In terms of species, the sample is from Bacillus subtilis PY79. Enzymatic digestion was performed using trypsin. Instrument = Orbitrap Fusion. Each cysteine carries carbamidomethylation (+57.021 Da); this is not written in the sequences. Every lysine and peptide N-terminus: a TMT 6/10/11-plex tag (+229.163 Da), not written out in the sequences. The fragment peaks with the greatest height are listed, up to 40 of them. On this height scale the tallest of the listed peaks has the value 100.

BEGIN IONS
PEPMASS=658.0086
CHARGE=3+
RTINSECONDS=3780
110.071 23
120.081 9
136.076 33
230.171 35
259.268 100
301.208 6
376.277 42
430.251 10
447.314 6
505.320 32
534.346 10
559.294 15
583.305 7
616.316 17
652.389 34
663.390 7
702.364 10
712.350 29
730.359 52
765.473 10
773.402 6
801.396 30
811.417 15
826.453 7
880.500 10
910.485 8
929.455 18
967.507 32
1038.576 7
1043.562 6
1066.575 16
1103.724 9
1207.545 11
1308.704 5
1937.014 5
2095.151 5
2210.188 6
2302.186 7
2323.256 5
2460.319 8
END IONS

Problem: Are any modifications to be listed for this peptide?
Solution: Negative.

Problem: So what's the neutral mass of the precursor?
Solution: The calculation (m/z − 1.00728) × 3 returns 1971.004 Da.

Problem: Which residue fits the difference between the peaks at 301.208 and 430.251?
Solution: Gap: 129.043 | Match: glutamate (E) | Residue mass: 129.043

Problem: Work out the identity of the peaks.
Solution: [(376.28, "y1"), (505.32, "y2"), (652.39, "y3"), (765.47, "y4"), (880.50, "y5"), (1043.56, "y6"), (301.21, "b1"), (430.25, "b2"), (559.29, "b3"), (616.32, "b4"), (730.36, "b5"), (801.40, "b6"), (929.46, "b7"), (1207.55, "b9"), (712.35, "b5-H2O"), (702.36, "a5"), (773.40, "a6"), (120.08, "immonium F"), (136.08, "immonium Y"), (230.17, "whole tag")]

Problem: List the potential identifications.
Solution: AEEGNAQYDLFEK
Estimated confidence: very high
Alternatives: none in contention

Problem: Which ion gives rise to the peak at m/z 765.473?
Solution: At m/z 765.473: y4, corresponding to the last 4 residues (LFEK), charge 1+.